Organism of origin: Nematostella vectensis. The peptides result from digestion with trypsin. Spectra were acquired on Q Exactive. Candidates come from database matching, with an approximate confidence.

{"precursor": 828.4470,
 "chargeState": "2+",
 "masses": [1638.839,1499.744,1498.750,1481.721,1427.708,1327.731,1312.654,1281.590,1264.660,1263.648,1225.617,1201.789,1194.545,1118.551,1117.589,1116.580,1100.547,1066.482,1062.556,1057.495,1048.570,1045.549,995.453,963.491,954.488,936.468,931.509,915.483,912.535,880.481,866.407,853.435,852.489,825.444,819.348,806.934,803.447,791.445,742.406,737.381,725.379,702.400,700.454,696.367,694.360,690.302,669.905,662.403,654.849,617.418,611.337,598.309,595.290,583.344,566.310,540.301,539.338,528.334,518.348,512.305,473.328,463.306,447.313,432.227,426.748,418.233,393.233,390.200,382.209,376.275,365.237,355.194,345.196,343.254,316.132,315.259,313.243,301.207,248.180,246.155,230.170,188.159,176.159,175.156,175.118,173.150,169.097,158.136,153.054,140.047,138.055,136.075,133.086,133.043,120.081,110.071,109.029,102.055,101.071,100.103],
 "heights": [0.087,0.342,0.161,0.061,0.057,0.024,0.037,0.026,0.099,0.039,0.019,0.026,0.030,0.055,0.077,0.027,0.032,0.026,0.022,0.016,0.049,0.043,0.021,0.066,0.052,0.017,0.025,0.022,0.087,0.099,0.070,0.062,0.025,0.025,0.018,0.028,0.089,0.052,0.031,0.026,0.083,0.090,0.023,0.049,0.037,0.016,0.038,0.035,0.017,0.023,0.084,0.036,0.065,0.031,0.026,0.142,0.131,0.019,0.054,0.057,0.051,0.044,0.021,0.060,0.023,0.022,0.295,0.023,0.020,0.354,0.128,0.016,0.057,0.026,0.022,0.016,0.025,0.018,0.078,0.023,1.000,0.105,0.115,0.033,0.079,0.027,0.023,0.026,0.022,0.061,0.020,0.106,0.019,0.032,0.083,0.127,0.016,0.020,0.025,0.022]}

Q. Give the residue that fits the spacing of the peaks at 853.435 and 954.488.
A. Observed difference: 101.053. Matching residue: threonine (T). Residue mass: 101.048.

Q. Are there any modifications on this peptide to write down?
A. Yes, it carries a TMT 6/10/11-plex tag on the N-terminus and a TMT 6/10/11-plex tag on K9.

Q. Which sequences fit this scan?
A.
* (tmt)-YFANQTYYK(tmt) [0.99]

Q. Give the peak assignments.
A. y1 = 376.275; y2 = 539.338; y3 = 702.400; y4 = 803.447; y5 = 931.509; y6 = 1045.549; y7 = 1116.580; y8 = 1263.648; b1 = 393.233; b2 = 540.301; b3 = 611.337; b4 = 725.379; b5 = 853.435; b6 = 954.488; b6-H2O = 936.468; a1 = 365.237; a2 = 512.305; a3 = 583.344; a5 = 825.444; immonium Q = 101.071; immonium F = 120.081; immonium Y = 136.075; intact tag = 230.170

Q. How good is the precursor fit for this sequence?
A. The theoretical value, m/z 828.4453, yields a relative error of +2.0 ppm.